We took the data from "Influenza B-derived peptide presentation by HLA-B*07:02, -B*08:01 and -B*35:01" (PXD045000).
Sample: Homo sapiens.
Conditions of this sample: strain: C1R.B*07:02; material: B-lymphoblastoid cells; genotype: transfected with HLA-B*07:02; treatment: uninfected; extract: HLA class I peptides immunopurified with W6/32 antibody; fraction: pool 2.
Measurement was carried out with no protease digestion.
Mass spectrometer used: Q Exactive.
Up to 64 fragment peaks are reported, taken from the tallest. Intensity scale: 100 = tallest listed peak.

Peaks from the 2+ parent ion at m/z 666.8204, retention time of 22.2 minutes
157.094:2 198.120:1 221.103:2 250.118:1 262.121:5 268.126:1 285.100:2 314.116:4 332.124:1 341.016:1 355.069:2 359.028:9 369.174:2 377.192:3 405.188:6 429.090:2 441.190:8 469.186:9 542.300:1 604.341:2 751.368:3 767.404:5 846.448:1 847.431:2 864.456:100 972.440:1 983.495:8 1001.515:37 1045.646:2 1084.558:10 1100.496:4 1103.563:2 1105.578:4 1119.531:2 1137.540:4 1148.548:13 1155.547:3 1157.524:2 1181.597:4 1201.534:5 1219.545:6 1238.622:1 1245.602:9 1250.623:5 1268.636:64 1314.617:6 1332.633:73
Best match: SPM(+15.99)HPYSRQTI - secure
Modified residues: oxidation on M3 | Elemental formula: C57H89N17O18S | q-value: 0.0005 | Organism: Homo sapiens | Observed mass: 1331.626 Da | Order taken from the database: S7-R8
Peak identities: {"internal-M(+15.99)H": 285.100, "b(3)-18": 314.116, "b(3)": 332.124, "b(4)-64": 405.188, "a(4)": 441.190, "b(4)": 469.186, "y(5)": 604.341, "y(6)": 767.404, "y(7)-18": 846.448, "y(7)-17": 847.431, "y(7)": 864.456, "b(8)": 972.440, "y(8)": 1001.515, "y(9)-64": 1084.558, "b(9)": 1100.496, "b(10)-64": 1137.540, "y(9)": 1148.548, "b(10)": 1201.534, "y(10)": 1245.602, "prec": 1332.633}